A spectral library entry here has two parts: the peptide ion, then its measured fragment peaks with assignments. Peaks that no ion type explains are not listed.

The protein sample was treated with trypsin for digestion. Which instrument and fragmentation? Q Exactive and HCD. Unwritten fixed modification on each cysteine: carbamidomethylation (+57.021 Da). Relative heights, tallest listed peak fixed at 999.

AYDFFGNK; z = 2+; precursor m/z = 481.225
BEGIN PEAKS
- 84.081 139 Imm-K-17
- 87.056 34 Imm-N
- 88.040 28 Imm-D
- 120.081 225 Imm-F
- 129.102 242 y1-18
- 130.086 46 y1-17
- 136.076 999 Imm-Y
- 147.113 74 y1
- 205.097 10 internal-FG
- 207.113 595 a2
- 235.107 127 b2
- 244.129 27 y2-17
- 251.102 20 internal-YD-28
- 261.155 58 y2
- 263.103 55 internal-DF
- 267.149 20 internal-FF-28
- 279.097 50 internal-YD
- 295.144 21 internal-FF
- 301.150 11 y3-17
- 318.177 124 y3
- 319.140 10 internal-FGN
- 350.134 44 b3
- 465.245 73 y4
- 612.315 50 y5
- 727.340 73 y6
END PEAKS
Chance of being right: 0.99

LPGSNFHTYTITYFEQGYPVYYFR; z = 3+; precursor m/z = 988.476
BEGIN PEAKS
- 211.144 99 b2
- 215.139 55 internal-TI
- 233.129 47 internal-YP-28
- 237.124 57 internal-TY-28
- 240.098 103 internal-EQ-18
- 249.124 96 internal-FE-28
- 258.108 54 internal-EQ
- 261.124 42 internal-YP
- 265.118 181 internal-TY
- 277.118 140 internal-FE
- 283.142 182 internal-YF-28
- 305.161 104 y2-17
- 311.140 101 internal-YF
- 322.187 144 y2
- 349.150 55 internal-SNF
- 360.192 152 internal-YPV
- 405.177 95 internal-FEQ
- 485.251 236 y3
- 500.240 54 b9-18^2+
- 503.225 150 internal-HTYT
- 523.255 53 internal-YPVY
- 550.762 239 b10-18^2+
- 559.765 45 b10^2+
- 648.313 247 y4
- 657.827 399 b12-18^2+
- 666.834 50 b12^2+
- 753.366 55 b7
- 844.435 999 y6
- 854.415 57 b8
- 1007.496 192 y7
- 1064.521 486 y8
- 1100.508 51 b10-18
- 1118.534 85 b10
- 1175.560 115 y9-17
- 1192.580 216 y9
- 1231.605 97 b11
- 1314.646 101 b12-18
- 1321.624 215 y10
- 1348.628 45 y21^2+
- 1468.691 52 y11
END PEAKS
Chance of being right: 0.99

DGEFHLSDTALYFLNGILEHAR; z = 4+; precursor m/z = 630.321
BEGIN PEAKS
- 173.128 75 internal-LS-28
- 175.119 264 y1
- 187.071 60 internal-GE
- 201.123 104 internal-LS
- 228.134 114 internal-LN
- 233.164 358 internal-FL-28
- 246.156 141 y2
- 249.159 388 internal-LY-28
- 251.150 105 internal-HL
- 261.159 180 internal-FL
- 277.154 341 internal-LY
- 283.144 659 internal-YF-28
- 285.134 109 internal-FH
- 285.155 191 internal-LNG
- 302.098 94 b3
- 311.138 371 internal-YF
- 313.174 78 y5^2+
- 366.187 69 y3-17
- 383.214 443 y3
- 398.223 76 y7^2+
- 424.222 152 internal-LYF
- 432.224 100 internal-FLNG
- 455.248 214 y8^2+
- 494.247 60 y4-18
- 503.280 89 y9-17^2+
- 511.791 291 y9^2+
- 512.257 419 y4
- 558.229 106 a5
- 576.812 64 y10-17^2+
- 585.324 261 y10^2+
- 586.226 245 b5
- 625.341 999 y5
- 666.855 209 y11^2+
- 671.312 114 a6
- 699.308 290 b6
- 738.423 162 y6
- 768.329 78 b7-18
- 786.337 159 b7
- 795.446 525 y7
- 892.465 133 y8-17
- 909.488 757 y8
- 1005.547 115 y9-17
- 1022.574 375 y9
- 1169.645 134 y10
END PEAKS
Chance of being right: 0.90